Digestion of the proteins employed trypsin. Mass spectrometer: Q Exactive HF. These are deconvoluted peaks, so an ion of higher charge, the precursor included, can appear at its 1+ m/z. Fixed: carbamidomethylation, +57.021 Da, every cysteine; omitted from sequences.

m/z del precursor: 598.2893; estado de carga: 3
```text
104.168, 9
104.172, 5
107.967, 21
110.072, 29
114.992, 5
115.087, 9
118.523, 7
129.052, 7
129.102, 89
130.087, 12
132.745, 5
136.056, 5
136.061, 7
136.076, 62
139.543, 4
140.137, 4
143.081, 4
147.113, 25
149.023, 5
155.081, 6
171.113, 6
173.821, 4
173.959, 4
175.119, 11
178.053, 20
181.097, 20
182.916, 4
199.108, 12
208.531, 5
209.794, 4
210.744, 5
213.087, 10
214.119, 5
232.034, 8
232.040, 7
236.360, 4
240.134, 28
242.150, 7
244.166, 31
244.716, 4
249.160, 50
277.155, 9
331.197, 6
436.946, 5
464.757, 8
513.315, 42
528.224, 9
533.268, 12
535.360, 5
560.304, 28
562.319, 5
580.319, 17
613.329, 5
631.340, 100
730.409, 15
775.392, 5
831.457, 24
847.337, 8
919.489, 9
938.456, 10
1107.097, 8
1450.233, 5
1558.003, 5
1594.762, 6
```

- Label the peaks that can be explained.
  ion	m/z
H immonium	110.072
a2	115.087
y1-H2O	129.102
y1-NH3	130.087
Y immonium	136.076
b2	143.081
y1	147.113
internal VA	171.113
internal PT-H2O	181.097
internal PT	199.108
y2	244.166
y3	331.197
y9^2+	464.757
b5	528.224
y5	560.304
y6-H2O	613.329
y6	631.340
y7	730.409
y8	831.457
b8-H2O	847.337

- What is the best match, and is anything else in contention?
  AAM(+15.99)HTYSSPTVATQSPK
P(correct): 0.98

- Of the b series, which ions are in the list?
  b2 and b5.

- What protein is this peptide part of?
  Probable ATP-dependent RNA helicase DDX20 (Ddx20, Q9JJY4), residues 458 to 474.

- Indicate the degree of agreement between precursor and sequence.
  Calculation gives m/z 598.2893, hence an error of 0.0 ppm.

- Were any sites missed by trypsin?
  No missed cleavages.